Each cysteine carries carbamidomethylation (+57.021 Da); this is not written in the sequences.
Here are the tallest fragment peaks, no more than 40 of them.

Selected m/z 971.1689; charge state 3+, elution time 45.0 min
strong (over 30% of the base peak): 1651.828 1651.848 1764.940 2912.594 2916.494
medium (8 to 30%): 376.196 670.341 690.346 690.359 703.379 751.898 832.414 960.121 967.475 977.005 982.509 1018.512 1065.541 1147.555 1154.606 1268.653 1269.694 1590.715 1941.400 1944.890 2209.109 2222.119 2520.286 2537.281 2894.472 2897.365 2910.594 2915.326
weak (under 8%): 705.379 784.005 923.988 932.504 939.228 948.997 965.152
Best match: VYRVGDEFVVSSAKNIESVEVIDGSGR
Match probability: 90%
PTMs: none | Mass error: +4.3 ppm | Explained intensity: 36% | Bond coverage: 10 of 26 | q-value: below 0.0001 | Taxon: Chryseobacterium nematophagum | Precursor neutral mass: 2910.485 Da | Stretches of unproven order: V1-D6, E7-V9, V10-A13, K14-N15, S18-V19, I22-D23, G24-R27
Annotation: y4 (376.20) | b6 (690.36) | y7 (703.38) | y14++ (751.90) | y8 (832.41) | y18++ (923.99) | parent-H2O+++ (965.15) | b18-NH3++ (982.51) | y10 (1018.51) | b9 (1065.54) | y11 (1147.56) | b21++ (1154.61) | b23++ (1268.65) | b15 (1651.85) | b16 (1764.94) | b20 (2209.11) | y21 (2222.12)

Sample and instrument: Material from Chryseobacterium nematophagum was analysed. The sample: material: culture supernatant (secreted proteins); genotype: wild type; time: overnight culture; extract: TCA precipitation. Protein cleavage by trypsin. Source instrument: timsTOF HT.